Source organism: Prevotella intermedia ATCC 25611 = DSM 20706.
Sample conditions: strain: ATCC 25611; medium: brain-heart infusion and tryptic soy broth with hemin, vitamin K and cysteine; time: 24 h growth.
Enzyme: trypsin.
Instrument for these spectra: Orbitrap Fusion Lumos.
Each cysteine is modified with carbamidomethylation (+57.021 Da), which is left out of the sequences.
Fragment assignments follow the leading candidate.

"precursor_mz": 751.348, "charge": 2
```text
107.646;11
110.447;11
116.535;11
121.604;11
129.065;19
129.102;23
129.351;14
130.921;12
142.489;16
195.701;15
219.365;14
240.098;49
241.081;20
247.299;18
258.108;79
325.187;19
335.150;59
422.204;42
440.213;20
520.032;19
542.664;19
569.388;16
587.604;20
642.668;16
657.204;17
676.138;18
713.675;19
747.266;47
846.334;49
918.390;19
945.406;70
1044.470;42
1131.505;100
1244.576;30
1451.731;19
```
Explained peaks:
335.150 y2 +CR
747.266 y5 +CHD
846.334 y6 +V
945.406 y7 +V
1044.470 y8 +V
1131.505 y9 +S
1244.576 y10 +I
258.108 b2 +EQ
240.098 b2-18
241.081 b2-17
440.213 b4-18
Candidates, best first:
  EQISVVVCHDCR	99%
Mods: only the fixed ones; Chemical formula: C60H100N20O21S2; Intensity explained: 58%